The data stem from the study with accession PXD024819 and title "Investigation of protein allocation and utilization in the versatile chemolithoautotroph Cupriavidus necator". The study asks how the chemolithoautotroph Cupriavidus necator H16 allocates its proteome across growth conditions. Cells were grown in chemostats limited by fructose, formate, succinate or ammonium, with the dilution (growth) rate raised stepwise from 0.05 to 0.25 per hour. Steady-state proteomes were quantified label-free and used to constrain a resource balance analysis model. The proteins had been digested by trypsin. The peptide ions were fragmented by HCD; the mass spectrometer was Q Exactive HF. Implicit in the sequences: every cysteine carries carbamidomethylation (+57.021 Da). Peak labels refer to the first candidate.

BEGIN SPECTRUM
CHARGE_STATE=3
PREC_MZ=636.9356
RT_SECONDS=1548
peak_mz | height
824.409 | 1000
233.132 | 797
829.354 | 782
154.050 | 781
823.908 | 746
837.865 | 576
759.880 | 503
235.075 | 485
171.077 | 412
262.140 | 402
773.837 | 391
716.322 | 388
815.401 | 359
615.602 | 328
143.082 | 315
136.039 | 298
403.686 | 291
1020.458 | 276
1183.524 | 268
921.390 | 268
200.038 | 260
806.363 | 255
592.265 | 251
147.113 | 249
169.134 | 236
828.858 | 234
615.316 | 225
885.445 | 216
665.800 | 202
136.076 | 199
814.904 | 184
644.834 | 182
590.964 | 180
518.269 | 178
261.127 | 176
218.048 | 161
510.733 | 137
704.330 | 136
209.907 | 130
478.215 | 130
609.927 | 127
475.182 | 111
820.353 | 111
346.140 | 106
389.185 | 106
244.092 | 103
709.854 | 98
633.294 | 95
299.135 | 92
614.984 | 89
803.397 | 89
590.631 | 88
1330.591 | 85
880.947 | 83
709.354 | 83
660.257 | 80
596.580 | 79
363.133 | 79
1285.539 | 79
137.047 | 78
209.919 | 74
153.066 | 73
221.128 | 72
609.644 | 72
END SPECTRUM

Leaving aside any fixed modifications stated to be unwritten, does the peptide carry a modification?
Yes, record oxidation on M2.

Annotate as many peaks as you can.
y1 at 147.113 | y2 at 262.140 | y4 at 478.215 | y7 at 806.363 | y7^2+ at 403.686 | y8 at 921.390 | y9 at 1020.458 | y9^2+ at 510.733 | y10 at 1183.524 | y10^2+ at 592.265 | y11 at 1330.591 | y11^2+ at 665.800 | y12^2+ at 716.322 | y13^2+ at 773.837 | y14^2+ at 837.865 | b2 at 235.075 | b3 at 363.133 | y14-18^2+ at 828.858 | y14-17^2+ at 829.354 | b2-64 at 171.077 | b3-64 at 299.135 | parent-64^3+ at 615.602 | Y immonium at 136.076

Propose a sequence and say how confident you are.
SM[Oxidation]QDTFYVDGRDSEDK
Confidence in the match: 99%
Likely interfering peptide: M[Oxidation]IQTESRLEVADNTGAR [z=3] - b2 at 261.127 | b3 at 389.185 | y5 at 518.269 | y6 at 633.294 | y7 at 704.330 | y8 at 803.397